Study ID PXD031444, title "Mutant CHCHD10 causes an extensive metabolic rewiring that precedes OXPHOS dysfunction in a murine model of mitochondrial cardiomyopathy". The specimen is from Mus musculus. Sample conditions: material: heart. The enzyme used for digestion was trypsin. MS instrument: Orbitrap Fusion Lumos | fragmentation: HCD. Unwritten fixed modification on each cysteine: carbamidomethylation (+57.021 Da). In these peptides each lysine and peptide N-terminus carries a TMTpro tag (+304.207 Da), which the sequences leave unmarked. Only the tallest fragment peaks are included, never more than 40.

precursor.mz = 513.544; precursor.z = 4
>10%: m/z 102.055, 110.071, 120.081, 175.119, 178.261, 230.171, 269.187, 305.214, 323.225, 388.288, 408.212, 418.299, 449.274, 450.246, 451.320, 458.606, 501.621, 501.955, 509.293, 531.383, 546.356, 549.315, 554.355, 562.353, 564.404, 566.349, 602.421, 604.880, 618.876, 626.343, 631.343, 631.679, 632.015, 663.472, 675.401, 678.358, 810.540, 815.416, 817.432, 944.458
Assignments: E immonium at 102.055, H immonium at 110.071, F immonium at 120.081, y1 at 175.119, tag ion at 305.214, y6^2 at 408.212, b1 at 418.299, y3 at 450.246, b6^3 at 458.606, b7^3 at 501.621, b7^3 M+1 at 501.955, p-NH3^4 at 509.293, b2 at 546.356, y4 at 549.315, b4^2 at 554.355, internal EK at 562.353, b5^2 at 618.876, b3 at 675.401, y5 at 678.358, y6 at 815.416, y10^2 at 817.432, y7 at 944.458
Match: LQEKEHEVFQR (prob. 0.99)
Molecular formula: C79[13C]14H149N21[15N]4O26
Matched intensity: 60%
Backbone bonds with an ion: 9 of 10
Protein's organism: Mus musculus
Stretches of unproven order: F9-Q10